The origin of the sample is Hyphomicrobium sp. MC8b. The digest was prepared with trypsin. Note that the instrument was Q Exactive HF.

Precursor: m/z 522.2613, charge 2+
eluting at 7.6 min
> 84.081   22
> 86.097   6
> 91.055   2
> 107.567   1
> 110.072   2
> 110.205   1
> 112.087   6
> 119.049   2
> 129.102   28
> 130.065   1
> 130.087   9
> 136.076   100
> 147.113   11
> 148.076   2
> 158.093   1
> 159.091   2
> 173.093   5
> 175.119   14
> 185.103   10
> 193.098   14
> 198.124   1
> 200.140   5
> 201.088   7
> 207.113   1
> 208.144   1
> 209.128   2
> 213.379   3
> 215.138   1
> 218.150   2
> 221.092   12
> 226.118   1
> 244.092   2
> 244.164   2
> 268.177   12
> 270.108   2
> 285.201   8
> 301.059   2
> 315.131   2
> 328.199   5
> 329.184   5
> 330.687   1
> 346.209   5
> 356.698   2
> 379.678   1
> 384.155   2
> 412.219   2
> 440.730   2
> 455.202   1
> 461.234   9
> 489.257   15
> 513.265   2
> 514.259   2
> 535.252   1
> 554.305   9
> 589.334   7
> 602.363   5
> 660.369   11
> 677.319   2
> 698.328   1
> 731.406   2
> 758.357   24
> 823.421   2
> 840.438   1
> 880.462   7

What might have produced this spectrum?
#1 YGYAKDQAK, very high

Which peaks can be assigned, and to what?
136.076 [imm Y] | 129.102 [y1-H2O] | 84.081 [imm K-NH3] | 193.098 [a2] | 221.092 [b2] | 660.369 [y6] | 147.113 [y1] | 461.234 [y4] | 130.087 [y1-NH3] | 589.334 [y5] | 880.462 [y8] | 200.140 [y2-H2O] | 346.209 [y3] | 329.184 [y3-NH3] | 328.199 [y3-H2O] | 384.155 [b3] | 440.730 [y8++] | 412.219 [y7++] | 218.150 [y2] | 315.131 [int DQA] | 244.092 [int DQ] | 330.687 [y6++]

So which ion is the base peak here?
The signal at m/z 136.076 is annotated imm Y: the immonium ion of tyrosine.

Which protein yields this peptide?
Uncharacterized conserved protein YjbJ, UPF0337 family (SAMN04488557_1505, A0A1I7NBX3, Hyphomicrobium facile), residues 47 to 55.